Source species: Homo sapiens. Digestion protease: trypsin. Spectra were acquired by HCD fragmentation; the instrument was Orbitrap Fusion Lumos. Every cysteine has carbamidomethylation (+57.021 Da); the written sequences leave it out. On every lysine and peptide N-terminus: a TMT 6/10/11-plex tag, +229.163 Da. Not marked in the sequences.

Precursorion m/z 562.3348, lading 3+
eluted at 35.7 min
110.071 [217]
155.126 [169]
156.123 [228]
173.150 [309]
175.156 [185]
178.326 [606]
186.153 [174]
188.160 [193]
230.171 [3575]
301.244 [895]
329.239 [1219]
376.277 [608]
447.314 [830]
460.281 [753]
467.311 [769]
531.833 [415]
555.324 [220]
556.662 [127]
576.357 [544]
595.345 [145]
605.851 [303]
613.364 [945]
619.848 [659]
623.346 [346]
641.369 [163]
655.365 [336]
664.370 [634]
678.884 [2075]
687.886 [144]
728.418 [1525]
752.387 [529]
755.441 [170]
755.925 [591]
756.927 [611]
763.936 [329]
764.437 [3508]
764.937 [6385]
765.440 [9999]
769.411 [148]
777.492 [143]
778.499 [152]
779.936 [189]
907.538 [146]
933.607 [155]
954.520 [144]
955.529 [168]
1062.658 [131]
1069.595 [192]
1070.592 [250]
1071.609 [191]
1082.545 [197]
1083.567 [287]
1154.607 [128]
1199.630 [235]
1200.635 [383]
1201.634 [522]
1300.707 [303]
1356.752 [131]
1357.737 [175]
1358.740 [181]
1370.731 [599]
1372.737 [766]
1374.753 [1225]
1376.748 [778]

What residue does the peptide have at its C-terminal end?
Lysine, K.

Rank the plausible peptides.
VMYEKEAK
Estimated probability: 99%

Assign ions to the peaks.
376.28 = y1 +K, 447.31 = y2 +A, 576.36 = y3 +E, 933.61 = y4 +K, 467.31 = y4++, 1062.66 = y5 +E, 531.83 = y5++, 613.36 = y6++ +Y, 1356.75 = y7 +M, 678.88 = y7++, 329.24 = b1 +V, 460.28 = b2 +M, 623.35 = b3 +Y, 752.39 = b4 +E, 555.32 = b5++ +K, 619.85 = b6++ +E, 655.37 = b7++ +A, 301.24 = a1, 595.35 = a3, 556.66 = parent-NH3+++, 230.17 = whole tag

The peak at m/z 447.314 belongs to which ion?
The m/z 447.314 peak is y2, meaning the last 2 residues (AK), charge 1+.

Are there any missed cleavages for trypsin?
1; cleavage was missed after K5.

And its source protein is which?
Tubulin-specific chaperone A (TBCA, O75347), residues 24 to 31.